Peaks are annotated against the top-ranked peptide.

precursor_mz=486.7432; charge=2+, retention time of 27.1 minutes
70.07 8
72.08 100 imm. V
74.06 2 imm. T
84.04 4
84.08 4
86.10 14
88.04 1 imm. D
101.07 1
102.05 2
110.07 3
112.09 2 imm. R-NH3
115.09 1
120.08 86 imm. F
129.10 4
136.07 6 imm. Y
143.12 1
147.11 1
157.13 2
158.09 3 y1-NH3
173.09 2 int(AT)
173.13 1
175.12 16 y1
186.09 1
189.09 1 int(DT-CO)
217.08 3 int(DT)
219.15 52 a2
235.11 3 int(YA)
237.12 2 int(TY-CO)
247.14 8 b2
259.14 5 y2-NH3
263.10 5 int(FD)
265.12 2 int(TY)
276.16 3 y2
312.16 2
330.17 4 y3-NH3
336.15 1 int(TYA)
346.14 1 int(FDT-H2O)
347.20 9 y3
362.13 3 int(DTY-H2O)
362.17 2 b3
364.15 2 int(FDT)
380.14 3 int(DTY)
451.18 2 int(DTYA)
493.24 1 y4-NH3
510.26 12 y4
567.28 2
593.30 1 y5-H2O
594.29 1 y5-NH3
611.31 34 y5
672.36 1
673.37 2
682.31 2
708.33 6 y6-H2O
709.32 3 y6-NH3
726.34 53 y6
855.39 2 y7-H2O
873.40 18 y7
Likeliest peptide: VFDTYATR, probability 0.99
PTMs: none
Theoretical neutral mass: 971.4712 Da
Bonds covered: 7 of 7
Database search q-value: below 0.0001
Protein match: Ubiquitin-like domain-containing protein (PTTT1_LOCUS14110, A0A8J9S3P1)
Observed mass: 971.472 Da
Order taken from the database: none

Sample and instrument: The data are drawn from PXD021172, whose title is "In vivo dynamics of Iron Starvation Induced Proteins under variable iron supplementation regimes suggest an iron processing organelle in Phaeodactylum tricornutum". The analysed material came from Phaeodactylum tricornutum. The enzyme used for digestion was trypsin. Acquisition was done on Q Exactive Plus.